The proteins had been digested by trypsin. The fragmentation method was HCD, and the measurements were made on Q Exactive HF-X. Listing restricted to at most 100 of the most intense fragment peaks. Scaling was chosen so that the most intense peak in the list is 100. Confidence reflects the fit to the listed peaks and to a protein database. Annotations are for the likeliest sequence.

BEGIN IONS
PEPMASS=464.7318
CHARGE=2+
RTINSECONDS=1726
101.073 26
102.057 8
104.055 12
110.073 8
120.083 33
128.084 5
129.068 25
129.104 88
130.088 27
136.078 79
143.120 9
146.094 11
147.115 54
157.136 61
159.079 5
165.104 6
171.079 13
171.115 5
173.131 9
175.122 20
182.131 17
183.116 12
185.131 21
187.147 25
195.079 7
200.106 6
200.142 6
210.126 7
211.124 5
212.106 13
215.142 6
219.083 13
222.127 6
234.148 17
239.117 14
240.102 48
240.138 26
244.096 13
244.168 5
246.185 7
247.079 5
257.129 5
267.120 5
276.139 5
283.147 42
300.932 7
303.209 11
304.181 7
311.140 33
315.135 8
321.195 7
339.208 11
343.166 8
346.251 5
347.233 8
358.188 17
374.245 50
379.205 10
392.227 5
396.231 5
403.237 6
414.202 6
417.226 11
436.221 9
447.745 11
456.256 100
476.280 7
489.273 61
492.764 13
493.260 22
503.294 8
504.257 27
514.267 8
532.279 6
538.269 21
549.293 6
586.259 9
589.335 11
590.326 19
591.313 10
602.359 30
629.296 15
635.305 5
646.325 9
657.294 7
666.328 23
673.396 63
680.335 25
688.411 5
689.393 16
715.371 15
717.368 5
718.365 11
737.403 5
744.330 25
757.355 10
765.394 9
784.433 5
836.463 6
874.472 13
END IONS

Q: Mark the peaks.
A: 102.057: E immonium, 104.055: M immonium, 129.104: y_1-H2O, 130.088: y_1-NH3, 136.078: Y immonium, 147.115: y_1, 157.136: a_2, 185.131: b_2, 244.168: a_3, 586.259: y_4, 657.294: y_5, 680.335: y_6-CH4SO, 744.330: y_6

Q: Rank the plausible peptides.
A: ALSAYM[Oxidation]EK [0.95]
Probably co-isolated: QQAIDAGVK/2 at m/z 465.26, with 246.185: y_2, 257.129: b_2, 374.245: y_4, 489.273: y_5, 602.359: y_6, 673.396: y_7